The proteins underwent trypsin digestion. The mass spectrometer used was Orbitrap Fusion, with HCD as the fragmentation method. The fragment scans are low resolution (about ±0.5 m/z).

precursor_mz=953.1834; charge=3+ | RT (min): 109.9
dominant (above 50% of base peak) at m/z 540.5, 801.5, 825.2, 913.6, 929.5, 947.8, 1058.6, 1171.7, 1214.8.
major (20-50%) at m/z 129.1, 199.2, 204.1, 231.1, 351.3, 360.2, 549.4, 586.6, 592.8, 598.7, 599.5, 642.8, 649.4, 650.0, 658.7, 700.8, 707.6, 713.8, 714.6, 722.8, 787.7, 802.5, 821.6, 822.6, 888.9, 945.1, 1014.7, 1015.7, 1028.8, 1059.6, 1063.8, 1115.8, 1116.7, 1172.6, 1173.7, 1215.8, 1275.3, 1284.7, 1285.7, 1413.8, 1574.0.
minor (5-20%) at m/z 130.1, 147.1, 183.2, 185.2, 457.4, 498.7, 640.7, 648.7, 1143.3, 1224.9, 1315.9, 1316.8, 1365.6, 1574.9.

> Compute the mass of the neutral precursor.
2856.528 Da, where the mass equals 3 times (m/z − 1.00728).

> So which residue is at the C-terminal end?
Lysine, i.e. K.

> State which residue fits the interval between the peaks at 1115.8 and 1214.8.
The difference is 99.0, which corresponds to valine (V), residue mass 99.1.

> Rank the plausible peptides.
VLFVRNLATTVTEEILEKSFSEFGK
Conf.: confident, 99%

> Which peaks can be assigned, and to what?
* 129.1 = y1-H2O
* 147.1 = y1
* 185.2 = a2
* 204.1 = y2
* 351.3 = y3
* 360.2 = b3
* 457.4 = b8++
* 586.6 = y10++
* 649.4 = y17+++ or b12-H2O++
* 658.7 = b12++
* 707.6 = y12++
* 714.6 = y6
* 722.8 = b13++
* 787.7 = b14++
* 801.5 = y7
* 802.5 = y7 iso1
* 822.6 = y14++
* 913.6 = b8
* 929.5 = y8
* 1014.7 = b9
* 1015.7 = b9 iso1
* 1058.6 = y9
* 1059.6 = y9 iso1
* 1063.8 = b19-H2O++
* 1115.8 = b10
* 1116.7 = b10 iso1
* 1171.7 = y10
* 1172.6 = y10 iso1
* 1214.8 = b11
* 1215.8 = b11 iso1
* 1284.7 = y11
* 1285.7 = y11 iso1
* 1315.9 = b12
* 1316.8 = b12 iso1
* 1413.8 = y12
* 1574.0 = b14
* 1574.9 = b14 iso1

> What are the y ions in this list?
y1, y2, y3, y6, y7, y8, y9, y10, y11, y12 and y14.

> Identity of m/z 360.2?
The annotation at m/z 360.2 is b3, which stands for the first 3 residues (VLF), charge 1+.